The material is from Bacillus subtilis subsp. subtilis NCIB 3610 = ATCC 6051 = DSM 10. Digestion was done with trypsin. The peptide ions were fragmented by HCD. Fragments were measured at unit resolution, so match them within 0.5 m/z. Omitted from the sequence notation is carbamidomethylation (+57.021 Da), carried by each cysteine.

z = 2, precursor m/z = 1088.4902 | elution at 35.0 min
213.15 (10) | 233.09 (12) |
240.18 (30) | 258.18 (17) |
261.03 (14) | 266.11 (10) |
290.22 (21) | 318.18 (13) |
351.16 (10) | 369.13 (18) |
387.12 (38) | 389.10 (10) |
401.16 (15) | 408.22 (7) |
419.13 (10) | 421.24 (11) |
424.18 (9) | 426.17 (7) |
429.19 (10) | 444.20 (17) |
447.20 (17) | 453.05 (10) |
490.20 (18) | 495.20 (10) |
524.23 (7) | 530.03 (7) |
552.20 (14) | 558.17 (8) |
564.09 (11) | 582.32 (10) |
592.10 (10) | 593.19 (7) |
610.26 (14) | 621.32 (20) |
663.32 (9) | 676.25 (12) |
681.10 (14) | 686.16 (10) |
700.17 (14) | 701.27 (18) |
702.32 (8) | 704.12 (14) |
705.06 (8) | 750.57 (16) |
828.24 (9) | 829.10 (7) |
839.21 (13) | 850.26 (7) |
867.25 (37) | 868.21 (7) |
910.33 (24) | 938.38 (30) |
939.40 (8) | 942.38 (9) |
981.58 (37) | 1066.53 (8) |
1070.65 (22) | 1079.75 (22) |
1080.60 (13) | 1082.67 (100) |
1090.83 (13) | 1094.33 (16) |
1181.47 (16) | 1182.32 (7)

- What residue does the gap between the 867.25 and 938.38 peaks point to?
  Here the gap is 71.13, a match for alanine (A) with its residue mass of 71.04.

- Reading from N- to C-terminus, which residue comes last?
  R, arginine.

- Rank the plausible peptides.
  KEEGPYYAGVTACEMTVDR, high

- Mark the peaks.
  240.18: b2-H2O | 258.18: b2 | 290.22: y2 | 369.13: b3-H2O | 387.12: b3 | 389.10: y3 | 426.17: b4-H2O | 444.20: b4 | 490.20: y4 | 524.23: b5-NH3 | 621.32: y5 | 676.25: a6 | 686.16: b6-H2O | 704.12: b6 | 839.21: a7 | 850.26: b7-NH3 | 867.25: b7 | 868.21: b7 M+1 | 910.33: y7 | 938.38: b8 | 939.40: b8 M+1 | 981.58: y8 | 1066.53: a10 | 1079.75: parent-H2O++ | 1082.67: y9 | 1094.33: b10 | 1181.47: y10 | 1182.32: y10 M+1